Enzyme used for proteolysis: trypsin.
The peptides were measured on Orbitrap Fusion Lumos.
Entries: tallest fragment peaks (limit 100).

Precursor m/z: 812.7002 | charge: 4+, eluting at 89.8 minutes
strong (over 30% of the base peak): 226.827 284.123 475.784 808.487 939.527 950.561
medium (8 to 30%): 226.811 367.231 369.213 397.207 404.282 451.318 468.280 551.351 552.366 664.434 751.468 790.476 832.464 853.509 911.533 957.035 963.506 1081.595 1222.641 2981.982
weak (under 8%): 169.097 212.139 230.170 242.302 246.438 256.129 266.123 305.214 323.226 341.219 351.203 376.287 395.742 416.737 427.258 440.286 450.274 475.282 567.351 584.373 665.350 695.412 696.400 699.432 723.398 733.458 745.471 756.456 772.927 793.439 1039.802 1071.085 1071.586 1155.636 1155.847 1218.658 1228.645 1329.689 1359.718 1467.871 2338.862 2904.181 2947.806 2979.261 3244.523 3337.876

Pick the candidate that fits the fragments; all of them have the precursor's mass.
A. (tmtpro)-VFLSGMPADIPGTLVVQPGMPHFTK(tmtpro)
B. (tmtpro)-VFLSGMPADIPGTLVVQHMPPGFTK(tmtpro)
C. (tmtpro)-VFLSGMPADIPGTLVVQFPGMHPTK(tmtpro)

Answer: B
Per candidate, the matched b and y ions number 15 for A, 21 for B and 15 for C.

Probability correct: 0.99
Ions assigned: 169.10: int(PA), 256.13: int(PGT), 266.12: int(QH), 284.12: int(PAD), 305.21: whole tag, 341.22: y3-H2O++, 369.21: int(IPGT), 376.29: a1, 397.21: int(PADI), 404.28: b1, 427.26: y5++, 440.29: int(LVVQ), 451.32: y1, 468.28: int(PGTLV), 475.78: y6++, 551.35: b2, 552.37: y2, 567.35: int(PGTLVV), 664.43: b3, 665.35: y9-NH3++, 699.43: y3, 723.40: y10++, 733.46: b4-H2O, 751.47: b4, 756.46: y4, 772.93: y11++, 790.48: b5-H2O, 808.49: b5, 853.51: y5, 911.53: a6, 939.53: b6, 950.56: y6, 957.04: y15++, 1071.09: y17++, 1071.59: y17++ isotope, 1081.60: y7, 1218.66: y8, 1222.64: b9, 1329.69: y9-NH3